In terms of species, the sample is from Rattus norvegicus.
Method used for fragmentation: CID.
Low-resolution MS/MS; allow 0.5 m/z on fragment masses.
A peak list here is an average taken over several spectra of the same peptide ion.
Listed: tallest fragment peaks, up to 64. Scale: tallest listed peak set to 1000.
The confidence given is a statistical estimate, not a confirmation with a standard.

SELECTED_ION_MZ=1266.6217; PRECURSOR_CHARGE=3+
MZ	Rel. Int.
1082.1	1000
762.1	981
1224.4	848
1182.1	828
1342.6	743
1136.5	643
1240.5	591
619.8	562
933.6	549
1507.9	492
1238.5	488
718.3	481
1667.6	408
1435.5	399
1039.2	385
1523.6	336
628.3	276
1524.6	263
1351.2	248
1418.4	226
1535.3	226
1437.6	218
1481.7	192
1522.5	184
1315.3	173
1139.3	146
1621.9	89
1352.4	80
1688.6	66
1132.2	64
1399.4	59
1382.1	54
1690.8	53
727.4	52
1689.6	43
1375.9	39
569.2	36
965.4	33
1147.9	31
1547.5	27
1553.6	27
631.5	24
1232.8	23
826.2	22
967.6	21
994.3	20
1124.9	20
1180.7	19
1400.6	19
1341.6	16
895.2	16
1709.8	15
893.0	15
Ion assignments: 1082.1 = b20(2+), 1224.4 = y24(2+), 1182.1 = b22(2+), 1136.5 = y11, 619.8 = b11(2+) or y12(2+), 1238.5 = b11, 718.3 = y14(2+), 1435.5 = y14, 1039.2 = y10, 628.3 = y6, 1351.2 = b12, 1418.4 = y14-NH3, 1481.7 = y29(2+), 1522.5 = y15, 1688.6 = y17-H2O, 1399.4 = b27-H2O(2+), 1382.1 = y27(2+), 967.6 = y19(2+)
Hits:
* TLYEEAEEASDISQQVANLAISPTTPGPAWPGDALR - 90%
PTMs: none | Calculated monoisotopic mass: 3796.8432 Da | Share of listed intensity explained: 54% | Cleavages seen: 11 of 35 | Protein's organism: Rattus norvegicus